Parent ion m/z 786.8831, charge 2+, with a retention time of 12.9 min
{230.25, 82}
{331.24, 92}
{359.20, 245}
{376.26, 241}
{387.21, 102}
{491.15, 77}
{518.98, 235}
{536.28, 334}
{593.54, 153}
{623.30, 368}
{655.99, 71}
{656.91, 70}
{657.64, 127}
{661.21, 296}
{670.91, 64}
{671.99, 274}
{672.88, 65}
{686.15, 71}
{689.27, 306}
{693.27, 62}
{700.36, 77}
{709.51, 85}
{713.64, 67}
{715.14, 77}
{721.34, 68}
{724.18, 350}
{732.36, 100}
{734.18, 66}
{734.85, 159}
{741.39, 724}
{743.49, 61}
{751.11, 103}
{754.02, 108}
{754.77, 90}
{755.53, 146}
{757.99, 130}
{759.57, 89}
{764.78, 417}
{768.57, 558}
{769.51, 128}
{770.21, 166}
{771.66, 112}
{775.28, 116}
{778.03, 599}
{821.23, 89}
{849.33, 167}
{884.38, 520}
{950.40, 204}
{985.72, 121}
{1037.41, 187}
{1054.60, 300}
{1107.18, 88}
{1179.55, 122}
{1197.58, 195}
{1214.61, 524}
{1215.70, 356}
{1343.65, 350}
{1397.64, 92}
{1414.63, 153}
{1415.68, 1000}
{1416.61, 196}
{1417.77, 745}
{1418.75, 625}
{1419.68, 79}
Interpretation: [+229.1629]-EC[+57.0215]K[+42.0106]C[+57.0215]TSC[+57.0215]K[+229.1629], 99%
Mods: a TMT 6/10/11-plex tag on the N-terminus, carbamidomethylation on C2, acetylation on K3, carbamidomethylation on C4, carbamidomethylation on C7 and a TMT 6/10/11-plex tag on K8; Formula: C57[13C]8H111N15[15N]2O21S3; Precursor error: +0.3 ppm; Bond coverage: 7 of 7; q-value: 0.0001; Precursor neutral mass: 1571.752 Da; Order not shown by the fragments: none
Peak identities:
376.26	y1
536.28	y2
623.30	y3
724.18	y4
884.38	y5
1054.60	y6
1214.61	y7
359.20	b1
689.27	b3
849.33	b4
950.40	b5
1037.41	b6
1179.55	b7-18
331.24	a1
491.15	a2
661.21	a3
1197.58	b7 or y7-17
778.03	precursor-18^2+
1215.70	y7 isotope

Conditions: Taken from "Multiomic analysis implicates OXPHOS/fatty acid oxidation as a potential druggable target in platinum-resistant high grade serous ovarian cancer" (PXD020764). Taxon: Homo sapiens. Paired high grade serous ovarian cancer cell lines taken from three patients before and after acquiring platinum resistance were treated with carboplatin (8 and 24 hours) or vehicle, in biological triplicate, and profiled by multiomics to find pathways linked to resistance. These runs are the acetylome of the cell lines, multiplexed as six TMT-10plex groups, each with a pooled bridge channel. Peptides were produced with trypsin as the protease. Instrument and fragmentation method: Orbitrap Fusion, CID. Fragment masses are of low resolution, good to about 0.5 m/z.